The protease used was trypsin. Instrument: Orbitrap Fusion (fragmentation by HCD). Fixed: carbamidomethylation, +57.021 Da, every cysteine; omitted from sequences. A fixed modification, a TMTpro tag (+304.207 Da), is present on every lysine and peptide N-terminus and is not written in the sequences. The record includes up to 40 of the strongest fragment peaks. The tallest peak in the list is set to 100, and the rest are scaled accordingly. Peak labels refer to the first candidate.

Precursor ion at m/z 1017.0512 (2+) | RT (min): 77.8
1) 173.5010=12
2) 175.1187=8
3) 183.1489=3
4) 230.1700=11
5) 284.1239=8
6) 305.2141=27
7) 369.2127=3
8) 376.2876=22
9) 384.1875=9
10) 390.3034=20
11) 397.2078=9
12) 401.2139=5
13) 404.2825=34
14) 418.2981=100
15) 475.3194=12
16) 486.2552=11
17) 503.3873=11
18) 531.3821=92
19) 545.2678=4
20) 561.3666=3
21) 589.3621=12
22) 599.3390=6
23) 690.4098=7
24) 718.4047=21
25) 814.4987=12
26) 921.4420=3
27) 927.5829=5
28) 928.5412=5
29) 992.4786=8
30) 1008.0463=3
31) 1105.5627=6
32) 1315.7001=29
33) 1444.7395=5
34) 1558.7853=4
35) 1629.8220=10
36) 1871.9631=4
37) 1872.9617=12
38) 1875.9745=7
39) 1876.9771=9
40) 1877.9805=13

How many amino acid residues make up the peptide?
It has 16 residues.

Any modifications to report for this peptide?
Nope.

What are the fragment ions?
175.1187 -> y(1) +R | 401.2139 -> y(3) +PE | 545.2678 -> y(5) +GS | 921.4420 -> y(8) +FTQ | 992.4786 -> y(9) +A | 1105.5627 -> y(10) +L | 1315.7001 -> y(12) +PI | 1444.7395 -> y(13) +E | 1558.7853 -> y(14) +N | 1629.8220 -> y(15) +A | 404.2825 -> b(1) +V | 475.3194 -> b(2) +A | 589.3621 -> b(3) +N | 718.4047 -> b(4) +E | 928.5412 -> b(6) +PI | 384.1875 -> y(3)-NH3 | 376.2876 -> a(1) | 561.3666 -> a(3) | 690.4098 -> a(4) | 1008.0463 -> precursor-H2O²⁺ | 305.2141 -> intact tag

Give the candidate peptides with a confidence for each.
VANEPILAFTQGSPER
P(correct): 0.99
Next best: none close

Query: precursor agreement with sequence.
Expected m/z 1017.0530; deviation -1.7 ppm.

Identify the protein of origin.
Delta-1-pyrroline-5-carboxylate dehydrogenase, mitochondrial (Aldh4a1, P0C2X9), residues 31 to 46; the same sequence is also encoded elsewhere (other genes: 2).

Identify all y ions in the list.
y1, y3, y5, y8, y9, y10, y12, y13, y14 and y15.